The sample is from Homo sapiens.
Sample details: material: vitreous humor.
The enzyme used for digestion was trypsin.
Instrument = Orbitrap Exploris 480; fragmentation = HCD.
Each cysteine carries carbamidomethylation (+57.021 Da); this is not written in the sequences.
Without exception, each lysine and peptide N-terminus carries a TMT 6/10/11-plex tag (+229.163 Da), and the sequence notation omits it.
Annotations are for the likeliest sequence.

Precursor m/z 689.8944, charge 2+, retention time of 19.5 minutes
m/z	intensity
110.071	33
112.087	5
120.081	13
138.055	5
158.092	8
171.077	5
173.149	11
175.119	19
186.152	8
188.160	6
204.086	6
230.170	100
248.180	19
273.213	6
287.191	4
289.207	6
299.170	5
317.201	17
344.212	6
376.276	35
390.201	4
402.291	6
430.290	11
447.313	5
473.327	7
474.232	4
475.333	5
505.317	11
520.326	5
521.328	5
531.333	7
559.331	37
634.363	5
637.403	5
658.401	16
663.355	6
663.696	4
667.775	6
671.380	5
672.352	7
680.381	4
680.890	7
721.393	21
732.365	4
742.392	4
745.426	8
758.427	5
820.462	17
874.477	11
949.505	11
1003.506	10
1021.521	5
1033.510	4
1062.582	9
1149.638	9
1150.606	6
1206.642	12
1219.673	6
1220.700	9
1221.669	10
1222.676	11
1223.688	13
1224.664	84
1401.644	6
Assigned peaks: 376.28 = y1, 721.39 = y4, 820.46 = y5, 949.51 = y6, 1062.58 = y7, 317.20 = b1, 430.29 = b2, 559.33 = b3, 658.40 = b4, 1003.51 = b7, 289.21 = a1, 402.29 = a2, 531.33 = a3, 680.89 = parent-H2O^2+, 230.17 = whole tag
Likeliest peptide: SLEVEESK
Posterior probability: 90%
Runners-up: SLEVESEK, probability 10%
Two adjacent residues could be the other way round.
PTMs: only the fixed ones; Monoisotopic mass: 1377.7757 Da; Bond coverage: 5 of 7; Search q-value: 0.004; Cleavage: one end was not made by the enzyme; Stretches of unproven order: E5-S7